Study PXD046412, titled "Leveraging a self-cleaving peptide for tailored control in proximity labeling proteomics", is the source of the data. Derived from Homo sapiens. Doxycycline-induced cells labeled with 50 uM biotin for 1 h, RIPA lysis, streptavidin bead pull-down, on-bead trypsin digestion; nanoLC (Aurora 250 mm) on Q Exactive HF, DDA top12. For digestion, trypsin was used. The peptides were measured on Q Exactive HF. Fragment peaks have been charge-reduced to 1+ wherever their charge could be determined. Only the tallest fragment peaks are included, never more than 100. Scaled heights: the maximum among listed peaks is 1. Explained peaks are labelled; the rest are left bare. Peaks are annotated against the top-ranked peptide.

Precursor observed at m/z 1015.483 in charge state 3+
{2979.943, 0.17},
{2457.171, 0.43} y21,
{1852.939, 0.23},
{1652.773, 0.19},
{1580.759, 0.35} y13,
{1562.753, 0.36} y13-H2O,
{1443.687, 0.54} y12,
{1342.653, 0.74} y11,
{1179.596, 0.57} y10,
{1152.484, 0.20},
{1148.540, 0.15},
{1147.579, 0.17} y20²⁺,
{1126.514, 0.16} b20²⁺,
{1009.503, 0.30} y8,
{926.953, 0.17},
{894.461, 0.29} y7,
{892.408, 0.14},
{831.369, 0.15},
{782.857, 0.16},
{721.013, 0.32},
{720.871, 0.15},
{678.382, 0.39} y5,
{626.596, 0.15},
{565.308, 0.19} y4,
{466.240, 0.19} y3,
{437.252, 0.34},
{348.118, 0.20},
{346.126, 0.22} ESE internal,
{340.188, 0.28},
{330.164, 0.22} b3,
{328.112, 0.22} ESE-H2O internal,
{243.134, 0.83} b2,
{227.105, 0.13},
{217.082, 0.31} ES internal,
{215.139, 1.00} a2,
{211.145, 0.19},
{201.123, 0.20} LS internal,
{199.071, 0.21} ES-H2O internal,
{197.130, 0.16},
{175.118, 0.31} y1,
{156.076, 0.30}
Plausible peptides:
1. IESEEYEEALSLAHTYGLDTDLVYQR	99%
Theoretical neutral mass: 3043.4298 Da; Source protein: NBAS subunit of NRZ tethering complex (NBAS, A2RRP1); Protein positions: 534-559; Observed mass: 3043.427 Da